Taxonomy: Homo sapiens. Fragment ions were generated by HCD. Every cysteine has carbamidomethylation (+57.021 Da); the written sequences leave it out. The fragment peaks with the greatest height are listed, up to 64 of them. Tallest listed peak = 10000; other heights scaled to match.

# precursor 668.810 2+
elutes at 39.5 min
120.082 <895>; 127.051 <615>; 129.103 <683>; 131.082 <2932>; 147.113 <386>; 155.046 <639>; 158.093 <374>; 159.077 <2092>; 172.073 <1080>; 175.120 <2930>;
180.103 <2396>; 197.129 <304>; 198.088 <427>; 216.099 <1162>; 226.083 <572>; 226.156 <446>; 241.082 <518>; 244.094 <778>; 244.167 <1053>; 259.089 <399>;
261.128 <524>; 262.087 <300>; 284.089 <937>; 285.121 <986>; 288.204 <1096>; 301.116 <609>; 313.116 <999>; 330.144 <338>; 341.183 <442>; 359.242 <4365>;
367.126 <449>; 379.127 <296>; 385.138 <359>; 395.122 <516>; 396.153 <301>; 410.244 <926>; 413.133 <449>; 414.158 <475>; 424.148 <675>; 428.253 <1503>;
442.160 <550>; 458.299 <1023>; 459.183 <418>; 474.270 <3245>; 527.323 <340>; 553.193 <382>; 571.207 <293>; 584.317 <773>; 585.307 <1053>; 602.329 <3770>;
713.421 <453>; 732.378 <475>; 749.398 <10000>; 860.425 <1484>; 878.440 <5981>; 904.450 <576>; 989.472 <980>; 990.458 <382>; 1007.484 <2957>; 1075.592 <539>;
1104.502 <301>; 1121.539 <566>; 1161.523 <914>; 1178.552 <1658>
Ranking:
1) SAGNEEFQDAIR 99%
Modifications: none
Calculated monoisotopic mass: 1335.6055 Da
Explained intensity: 73%
Taxon: Homo sapiens
Order taken from the database: S1-A2
Ions assigned: [(749.398, "y6"), (878.440, "y7"), (359.242, "y3"), (602.329, "y5"), (474.270, "y4"), (1007.484, "y8"), (131.082, "a2"), (175.120, "y1"), (159.077, "b2"), (1178.552, "y10"), (860.425, "y7-18"), (216.099, "b3"), (288.204, "y2"), (172.073, "internal-GN"), (585.307, "y5-17"), (313.116, "b4-17"), (989.472, "y8-18"), (1161.523, "y10-17"), (120.082, "F immonium"), (244.094, "internal-NE"), (584.317, "y5-18"), (301.116, "internal-GNE"), (226.083, "internal-NE-18"), (442.160, "b5-17"), (732.378, "y6-17"), (198.088, "b3-18"), (459.183, "b5"), (990.458, "y8-17"), (158.093, "y1-17"), (330.144, "b4"), (1104.502, "y9-17"), (571.207, "b6-17")]